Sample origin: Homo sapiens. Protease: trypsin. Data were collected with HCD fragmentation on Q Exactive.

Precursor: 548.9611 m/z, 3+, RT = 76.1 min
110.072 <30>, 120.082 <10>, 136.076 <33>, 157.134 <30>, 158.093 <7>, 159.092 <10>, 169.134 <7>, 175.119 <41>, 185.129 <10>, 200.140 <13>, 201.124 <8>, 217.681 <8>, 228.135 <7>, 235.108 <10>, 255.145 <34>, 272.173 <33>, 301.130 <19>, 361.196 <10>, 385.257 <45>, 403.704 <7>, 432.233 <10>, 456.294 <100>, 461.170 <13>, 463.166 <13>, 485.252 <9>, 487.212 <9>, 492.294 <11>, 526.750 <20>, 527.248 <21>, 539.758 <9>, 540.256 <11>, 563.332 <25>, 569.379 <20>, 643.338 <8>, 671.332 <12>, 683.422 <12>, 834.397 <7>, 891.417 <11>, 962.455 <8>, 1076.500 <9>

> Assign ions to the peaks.
imm. H	110.072
imm. Y	136.076
a2	157.134
y1-NH3	158.093
imm. W	159.092
y1	175.119
b2	185.129
NL-CO internal	200.140
NL internal	228.135
y2-NH3	255.145
y2	272.173
YH internal	301.130
y3	385.257
y4	456.294
b4	485.252
YHW internal	487.212
y5	569.379
a5	643.338
b5	671.332
y6	683.422
b6	834.397
b7	891.417
b8	962.455
b9	1076.500

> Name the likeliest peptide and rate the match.
ALYHWYGANLALPR
Posterior probability: 99%